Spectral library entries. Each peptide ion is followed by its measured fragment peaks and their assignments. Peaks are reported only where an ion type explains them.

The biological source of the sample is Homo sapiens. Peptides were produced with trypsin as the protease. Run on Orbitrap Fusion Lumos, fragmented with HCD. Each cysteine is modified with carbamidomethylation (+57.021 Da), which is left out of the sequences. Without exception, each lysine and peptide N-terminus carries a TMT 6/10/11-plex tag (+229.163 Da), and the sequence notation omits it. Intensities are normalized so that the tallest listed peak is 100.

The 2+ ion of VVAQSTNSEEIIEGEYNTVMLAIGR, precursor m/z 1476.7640
175.12 | 12% "y1"
230.17 | 72% "cleaved tag"
232.14 | 15% "y2"
301.24 | 43% "a1"
329.24 | 100% "b1"
416.26 | 13% "y4"
428.31 | 69% "b2"
499.34 | 52% "b3"
529.34 | 20% "y5"
627.40 | 56% "b4"
660.39 | 18% "y6"
714.43 | 18% "b5"
929.51 | 18% "b7"
1137.60 | 15% "y10"
1138.61 | 19% "y10 M+1"
1274.65 | 22% "b10"
1323.66 | 20% "y12"
1387.75 | 19% "b11"
1452.72 | 18% "y13"
1468.27 | 29% "parent-NH3 2+"
Assignment confidence: near certain

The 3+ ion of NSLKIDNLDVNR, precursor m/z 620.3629
175.12 | 33% "y1"
230.17 | 54% "cleaved tag"
272.13 | 9% "y2-NH3"
344.21 | 9% "b1"
388.23 | 60% "y3"
431.25 | 9% "b2"
451.30 | 18% "b4 2+"
507.84 | 9% "b5 2+"
544.33 | 6% "b3"
565.35 | 55% "b6 2+"
614.36 | 8% "parent-H2O 3+"
614.69 | 24% "parent-NH3 3+"
622.37 | 20% "b7 2+"
658.38 | 7% "y9 2+"
678.92 | 11% "b8 2+"
713.36 | 7% "y6-NH3"
727.92 | 8% "b9-NH3 2+"
730.38 | 39% "y6"
736.43 | 100% "b9 2+"
758.44 | 9% "y11 2+"
842.98 | 17% "b11 2+"
845.42 | 10% "y7"
958.50 | 10% "y8"
Assignment confidence: near certain

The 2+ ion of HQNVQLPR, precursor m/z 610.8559
110.07 | 5% "imm(H)"
158.09 | 8% "y1-NH3"
175.12 | 22% "y1"
230.17 | 100% "cleaved tag"
243.11 | 6% "QN internal"
255.15 | 59% "y2-NH3"
272.17 | 40% "y2"
339.23 | 21% "a1"
342.18 | 9% "QNV internal"
354.70 | 40% "b4 2+"
367.23 | 47% "b1"
385.26 | 12% "y3"
410.22 | 10% "b5-NH3 2+"
418.73 | 52% "b5 2+"
467.30 | 5% "a2"
470.24 | 6% "QNVQ internal"
475.28 | 12% "b6 2+"
495.29 | 26% "b2"
496.28 | 6% "y4-NH3"
513.32 | 11% "y4"
581.33 | 6% "a3"
601.85 | 7% "parent-H2O 2+"
602.35 | 35% "parent-NH3 2+"
680.40 | 14% "a4"
708.40 | 52% "b4"
726.43 | 33% "y6"
808.47 | 11% "a5"
819.43 | 5% "b5-NH3"
836.46 | 93% "b5"
854.49 | 92% "y7"
921.55 | 15% "a6"
949.54 | 49% "b6"
Assignment confidence: near certain